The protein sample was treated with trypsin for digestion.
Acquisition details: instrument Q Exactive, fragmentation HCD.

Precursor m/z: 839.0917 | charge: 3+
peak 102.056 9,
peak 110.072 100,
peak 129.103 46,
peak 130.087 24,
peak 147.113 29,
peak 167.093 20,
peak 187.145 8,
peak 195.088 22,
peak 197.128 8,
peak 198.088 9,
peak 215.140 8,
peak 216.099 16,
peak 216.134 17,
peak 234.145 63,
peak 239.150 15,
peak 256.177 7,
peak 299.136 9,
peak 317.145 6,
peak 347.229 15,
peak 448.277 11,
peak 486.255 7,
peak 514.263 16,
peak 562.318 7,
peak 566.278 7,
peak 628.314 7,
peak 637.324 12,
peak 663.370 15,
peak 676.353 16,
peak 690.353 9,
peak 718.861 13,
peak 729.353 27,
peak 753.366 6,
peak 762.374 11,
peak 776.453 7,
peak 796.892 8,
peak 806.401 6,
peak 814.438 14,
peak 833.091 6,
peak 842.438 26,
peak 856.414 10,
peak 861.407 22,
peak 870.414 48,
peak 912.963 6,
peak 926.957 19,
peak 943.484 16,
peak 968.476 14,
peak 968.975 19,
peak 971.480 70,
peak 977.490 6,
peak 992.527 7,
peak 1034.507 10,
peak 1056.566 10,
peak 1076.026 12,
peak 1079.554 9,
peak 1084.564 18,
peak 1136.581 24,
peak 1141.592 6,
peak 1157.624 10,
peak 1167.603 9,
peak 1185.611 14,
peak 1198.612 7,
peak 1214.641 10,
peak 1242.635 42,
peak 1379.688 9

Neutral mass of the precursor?
2514.253 Da, the result of (m/z minus 1.00728) times 3.

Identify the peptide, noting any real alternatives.
VREEGTGLELTGHGSSEITNTLSK (near certain, 99%)

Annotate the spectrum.
147.113 is y1, 234.145 is y2, 347.229 is y3, 448.277 is y4, 562.318 is y5, 663.370 is y6, 776.453 is y7, 992.527 is y9, 1079.554 is y10, 1136.581 is y11, 637.324 is y12^2, 256.177 is b2, 514.263 is b4, 729.353 is b7, 842.438 is b8, 971.480 is b9, 1084.564 is b10, 1185.611 is b11, 1242.635 is b12, 1379.688 is b13, 690.353 is b13^2, 718.861 is b14^2, 762.374 is b15^2, 870.414 is b17^2, 926.957 is b18^2, 977.490 is b19^2, 1034.507 is b20^2, 129.103 is y1-H2O, 130.087 is y1-NH3, 216.134 is y2-H2O, 628.314 is y12-H2O^2, 239.150 is b2-NH3, 1167.603 is b11-H2O, 753.366 is b15-H2O^2, 796.892 is b16-H2O^2, 861.407 is b17-H2O^2, 968.476 is b19-H2O^2, 968.975 is b19-NH3^2, 1076.026 is b21-H2O^2, 814.438 is a8, 943.484 is a9, 1056.566 is a10, 1157.624 is a11, 1214.641 is a12, 833.091 is precursor-H2O^3, 167.093 is int GH-CO, 187.145 is int LT-CO, 195.088 is int GH, 197.128 is int LT-H2O, 198.088 is int TN-H2O, 215.140 is int LT, 216.099 is int TN, 299.136 is int TNT-H2O, 317.145 is int TNT, 102.056 is immonium E, 110.072 is immonium H

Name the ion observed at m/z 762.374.
The peak at m/z 762.374 belongs to b15^2, i.e. the first 15 residues (VREEGTGLELTGHGS), charge 2+.